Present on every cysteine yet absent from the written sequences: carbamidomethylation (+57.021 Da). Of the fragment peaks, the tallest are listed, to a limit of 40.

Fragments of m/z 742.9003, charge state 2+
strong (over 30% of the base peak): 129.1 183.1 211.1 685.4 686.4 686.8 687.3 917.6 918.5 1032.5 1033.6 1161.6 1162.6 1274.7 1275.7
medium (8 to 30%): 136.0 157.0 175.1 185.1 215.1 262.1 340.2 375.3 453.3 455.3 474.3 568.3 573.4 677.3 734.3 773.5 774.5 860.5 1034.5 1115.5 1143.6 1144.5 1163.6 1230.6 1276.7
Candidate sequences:
#1 IPIEDGSGE(+14.02)VVLSR (confidence 0.85)
Molecular formula: C64H109N17O23; Precursor error: -1.5 ppm; Explained intensity: 64%; Bond coverage: 12 of 13; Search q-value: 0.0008; Protein: Complement C3 (C3, P01024); Residues: 291-304; Measured neutral mass: 1483.786 Da; Stretches of unproven order: G8-E9
Interpreted peaks:
175.1: y_1
262.1: y_2
375.3: y_3
474.3: y_4
573.4: y_5
773.5: y_7
860.5: y_8
917.6: y_9
1032.5: y_10
1161.6: y_11
1274.7: y_12
686.4: y_13++
211.1: b_2
453.3: b_4
568.3: b_5
157.0: y_1-H2O
1143.6: y_11-H2O
183.1: a_2
1033.6: y_10 13C
1162.6: y_11 13C
1275.7: y_12 13C

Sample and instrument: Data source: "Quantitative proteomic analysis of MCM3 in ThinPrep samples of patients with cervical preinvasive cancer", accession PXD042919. Taxon: Homo sapiens. Recorded for this sample: material: cervical cytology cells (ThinPrep liquid-based sample); method: Orbitrap Fusion, DDA. Digested with trypsin. The fragment scans are low resolution (about ±0.5 m/z).